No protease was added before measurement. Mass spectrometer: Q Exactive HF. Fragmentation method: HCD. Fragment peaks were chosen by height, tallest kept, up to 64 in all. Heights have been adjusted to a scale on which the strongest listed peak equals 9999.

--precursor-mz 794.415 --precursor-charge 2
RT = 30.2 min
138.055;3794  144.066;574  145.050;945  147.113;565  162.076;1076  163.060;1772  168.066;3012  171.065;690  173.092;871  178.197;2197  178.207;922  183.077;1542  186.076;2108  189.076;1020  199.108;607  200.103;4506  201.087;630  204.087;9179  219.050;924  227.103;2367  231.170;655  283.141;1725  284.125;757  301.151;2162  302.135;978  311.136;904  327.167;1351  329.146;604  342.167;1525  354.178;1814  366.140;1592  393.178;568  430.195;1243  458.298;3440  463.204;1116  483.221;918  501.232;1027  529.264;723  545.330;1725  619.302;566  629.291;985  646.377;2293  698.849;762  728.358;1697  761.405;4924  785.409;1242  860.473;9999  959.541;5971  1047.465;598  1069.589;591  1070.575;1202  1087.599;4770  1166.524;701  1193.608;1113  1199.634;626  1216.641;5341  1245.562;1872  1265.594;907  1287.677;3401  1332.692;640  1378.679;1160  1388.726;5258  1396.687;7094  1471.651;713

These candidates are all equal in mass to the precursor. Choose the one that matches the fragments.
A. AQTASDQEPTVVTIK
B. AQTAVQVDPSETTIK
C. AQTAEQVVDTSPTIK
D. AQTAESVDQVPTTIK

C, that is, AQTAEQVVDTSPTIK. The number of matched b and y ions is 6 for A, 6 for B, 16 for C and 8 for D.

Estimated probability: 0.99
Marked peaks: 860.473: y8+, 959.541: y9+, 1216.641: y11+, 1388.726: y13+, 761.405: y7+, 1087.599: y10+, 200.103: b2+, 458.298: y4+, 1287.677: y12+, 646.377: y6+, 301.151: b3+, 354.178: b4-H2O+, 283.141: b3-H2O+, 545.330: y5+, 728.358: b7+, 183.077: b2-NH3+, 430.195: int QTAE, 785.409: p-H2O++, 1070.575: y10-NH3+, 501.232: b5+, 629.291: b6+, 302.135: int TAE, 483.221: b5-H2O+, 311.136: int AEQ-H2O, 173.092: int TA, 284.125: b3-NH3+, 201.087: int AE, 199.108: int PT, 329.146: int AEQ, 1069.589: y10-H2O+, 147.113: y1+